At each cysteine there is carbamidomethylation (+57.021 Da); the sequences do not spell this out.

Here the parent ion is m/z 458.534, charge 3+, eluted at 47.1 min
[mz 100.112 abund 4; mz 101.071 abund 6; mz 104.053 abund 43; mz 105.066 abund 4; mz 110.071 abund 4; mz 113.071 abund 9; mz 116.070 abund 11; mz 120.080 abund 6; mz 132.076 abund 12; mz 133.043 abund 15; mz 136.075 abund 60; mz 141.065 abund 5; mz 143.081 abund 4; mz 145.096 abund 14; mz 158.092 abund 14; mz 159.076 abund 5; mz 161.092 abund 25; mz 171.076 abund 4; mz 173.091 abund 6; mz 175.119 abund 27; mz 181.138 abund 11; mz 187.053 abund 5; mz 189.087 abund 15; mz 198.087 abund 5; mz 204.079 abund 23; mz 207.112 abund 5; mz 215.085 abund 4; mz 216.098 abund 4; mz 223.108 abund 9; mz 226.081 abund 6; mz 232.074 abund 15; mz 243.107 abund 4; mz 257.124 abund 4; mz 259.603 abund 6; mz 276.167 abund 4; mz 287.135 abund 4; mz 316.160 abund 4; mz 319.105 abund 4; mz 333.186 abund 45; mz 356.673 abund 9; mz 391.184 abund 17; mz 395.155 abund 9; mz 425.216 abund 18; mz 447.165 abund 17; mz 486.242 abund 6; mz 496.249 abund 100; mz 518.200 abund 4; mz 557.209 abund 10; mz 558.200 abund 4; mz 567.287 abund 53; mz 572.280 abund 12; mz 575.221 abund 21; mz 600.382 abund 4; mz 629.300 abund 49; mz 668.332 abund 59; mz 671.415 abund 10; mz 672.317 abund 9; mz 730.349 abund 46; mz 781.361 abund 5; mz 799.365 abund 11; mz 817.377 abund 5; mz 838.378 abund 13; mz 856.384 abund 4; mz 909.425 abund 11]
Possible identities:
#1 CASQAGMTAYGTR, probability 99%
Molecular formula: C54H88N18O20S2
Calculated monoisotopic mass: 1372.5864 Da
Intensity explained: 66%
Protein: Calponin-3 (CNN3, Q15417)
Precursor neutral mass: 1372.580 Da
Residues whose order the peaks leave open: C1-A2
Peak labels: y1 175.119; y2 276.167; y3 333.186; y4 496.249; y5 567.287; y6 668.332; y7 799.365; b2 232.074; b3 319.105; b4 447.165; b5 518.200; b6 575.221; y1-NH3 158.092; y3-NH3 316.160; y7-H2O 781.361; y7-H2O++ 391.184; y8-H2O 838.378; y9-H2O 909.425; b6-H2O 557.209; b6-NH3 558.200; a1 133.043; a2 204.079; internal AS-H2O 141.065; internal TA-CO 145.096; internal AS 159.076; internal TA 173.091; internal SQ-H2O 198.087; internal SQ 216.098; internal QAG 257.124; internal ASQ 287.135; imm. Q 101.071; imm. M 104.053; imm. Y 136.075

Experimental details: The sample under study is from Homo sapiens. Conditions of this sample: material: cultured cells; method: SILAC triplex (light, medium, heavy), Q Exactive HCD DDA; mixed cell types: embryonic stem cells, embryonic stem cell-derived MSC, bone marrow-derived MSC; extract: cytosolic protein fraction; fraction: 11. The proteins underwent trypsin digestion. Frag. method: HCD.